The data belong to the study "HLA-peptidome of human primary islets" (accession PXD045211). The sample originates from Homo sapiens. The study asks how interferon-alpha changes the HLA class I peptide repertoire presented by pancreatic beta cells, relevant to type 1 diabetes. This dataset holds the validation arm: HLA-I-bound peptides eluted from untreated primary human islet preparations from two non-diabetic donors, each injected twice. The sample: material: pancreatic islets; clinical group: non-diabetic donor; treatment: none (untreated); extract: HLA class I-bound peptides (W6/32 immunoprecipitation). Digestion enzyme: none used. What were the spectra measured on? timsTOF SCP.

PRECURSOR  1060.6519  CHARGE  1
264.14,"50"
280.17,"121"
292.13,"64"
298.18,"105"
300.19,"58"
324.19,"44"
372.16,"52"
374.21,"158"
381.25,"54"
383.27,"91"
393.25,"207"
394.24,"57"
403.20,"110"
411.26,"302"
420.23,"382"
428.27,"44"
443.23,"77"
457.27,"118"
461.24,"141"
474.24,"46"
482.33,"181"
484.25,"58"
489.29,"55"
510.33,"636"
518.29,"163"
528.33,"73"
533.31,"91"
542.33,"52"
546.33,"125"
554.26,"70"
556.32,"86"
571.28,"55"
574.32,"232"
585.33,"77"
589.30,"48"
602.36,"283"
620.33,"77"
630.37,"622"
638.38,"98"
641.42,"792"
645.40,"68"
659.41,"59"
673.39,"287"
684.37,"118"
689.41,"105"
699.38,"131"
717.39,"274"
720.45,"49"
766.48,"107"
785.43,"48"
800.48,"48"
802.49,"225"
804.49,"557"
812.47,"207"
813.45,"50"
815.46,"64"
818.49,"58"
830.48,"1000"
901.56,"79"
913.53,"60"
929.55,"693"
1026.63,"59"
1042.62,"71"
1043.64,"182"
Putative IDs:
#1 KQYPISLVL: secure
Formula: C51H85N11O13 | Precursor mass error: +11.1 ppm | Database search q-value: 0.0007 | Measured neutral mass: 1059.645 Da | Residues whose order the peaks leave open: K1-Q2, P4-I5
Fragment assignments: y_6 (641.42) | y_7 (804.49) | b_3 (420.23) | b_5 (630.37) | b_6 (717.39) | b_7 (830.48) | b_8 (929.55) | b_6-H2O (699.38) | b_7-H2O (812.47) | b_7-NH3 (813.45) | a_5 (602.36) | a_7 (802.49) | a_8 (901.56) | precursor-H2O (1042.62) | internal-QY-CO (264.14) | internal-PIS-H2O (280.17) | internal-QY (292.13) | internal-PIS (298.18) | internal-SLV (300.19) | internal-YPI (374.21) | internal-PISL (411.26) | internal-YPIS (461.24) | internal-PISLV (510.33)